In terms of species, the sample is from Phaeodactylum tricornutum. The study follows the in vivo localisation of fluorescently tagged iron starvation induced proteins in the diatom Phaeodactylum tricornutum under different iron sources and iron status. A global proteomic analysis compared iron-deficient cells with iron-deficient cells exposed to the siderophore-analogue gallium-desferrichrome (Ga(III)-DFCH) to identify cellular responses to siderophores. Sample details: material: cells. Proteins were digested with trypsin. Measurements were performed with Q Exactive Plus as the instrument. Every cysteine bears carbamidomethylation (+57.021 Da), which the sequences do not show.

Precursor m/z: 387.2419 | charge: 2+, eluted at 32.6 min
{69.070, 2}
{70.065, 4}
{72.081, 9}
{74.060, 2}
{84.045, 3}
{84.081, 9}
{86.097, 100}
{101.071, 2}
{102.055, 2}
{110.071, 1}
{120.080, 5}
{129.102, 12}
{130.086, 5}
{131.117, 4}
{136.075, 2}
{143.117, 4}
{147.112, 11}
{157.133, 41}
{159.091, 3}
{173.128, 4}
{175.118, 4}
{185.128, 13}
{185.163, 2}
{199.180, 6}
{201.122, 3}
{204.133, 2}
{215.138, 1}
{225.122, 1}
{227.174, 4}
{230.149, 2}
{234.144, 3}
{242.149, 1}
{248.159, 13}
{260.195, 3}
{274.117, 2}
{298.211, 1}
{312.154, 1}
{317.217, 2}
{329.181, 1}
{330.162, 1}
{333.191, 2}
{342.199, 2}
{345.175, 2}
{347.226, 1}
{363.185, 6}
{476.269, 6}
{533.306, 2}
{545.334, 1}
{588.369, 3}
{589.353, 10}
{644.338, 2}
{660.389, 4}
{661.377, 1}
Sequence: ALLLDTK (80%); or something unlisted (20%)
Neutral mass: 772.469 Da
What each peak is: 74.06 -> T immonium, 84.08 -> K-NH3 immonium, 86.10 -> L/I immonium, 129.10 -> y1-H2O, 130.09 -> y1-NH3, 147.11 -> y1, 157.13 -> a2, 185.13 -> b2, 199.18 -> internal LL-CO, 227.17 -> internal LL, 230.15 -> y2-H2O, 248.16 -> y2, 298.21 -> b3, 312.15 -> internal LDT-H2O, 330.16 -> internal LDT, 342.20 -> internal LLD, 345.18 -> y3-H2O, 363.19 -> y3, 476.27 -> y4, 589.35 -> y5